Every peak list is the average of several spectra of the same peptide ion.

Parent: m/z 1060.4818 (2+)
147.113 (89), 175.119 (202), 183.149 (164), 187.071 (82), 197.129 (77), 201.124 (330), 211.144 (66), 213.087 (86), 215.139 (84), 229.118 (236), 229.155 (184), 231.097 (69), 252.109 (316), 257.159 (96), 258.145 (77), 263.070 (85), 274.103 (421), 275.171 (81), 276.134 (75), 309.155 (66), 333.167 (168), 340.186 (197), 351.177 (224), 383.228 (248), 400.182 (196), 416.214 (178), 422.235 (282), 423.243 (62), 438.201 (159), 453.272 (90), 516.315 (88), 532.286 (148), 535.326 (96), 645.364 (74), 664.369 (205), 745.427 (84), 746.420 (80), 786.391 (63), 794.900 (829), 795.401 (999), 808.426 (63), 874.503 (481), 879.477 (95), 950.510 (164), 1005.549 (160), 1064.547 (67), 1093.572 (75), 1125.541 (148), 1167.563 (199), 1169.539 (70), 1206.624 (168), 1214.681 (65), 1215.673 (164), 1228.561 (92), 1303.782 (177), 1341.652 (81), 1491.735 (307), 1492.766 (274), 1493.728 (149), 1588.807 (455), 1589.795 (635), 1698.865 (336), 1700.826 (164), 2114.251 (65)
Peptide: SGEIDM[+15.9949]TYN[+0.9840]SMPIELFQK (85%)
PTMs: oxidation on M6 and deamidation on N9
Bonds covered: 8 of 17
Peak annotations:
ion	m/z
y1	147.113
y2-H2O	257.159
y2-NH3	258.145
b3	274.103
y2	275.171
y3	422.235
y3 isotope	423.243
y4	535.326
y5	664.369
y7	874.503
y8	1005.549

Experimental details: The sample under study is from Escherichia coli. Fragmentation: HCD.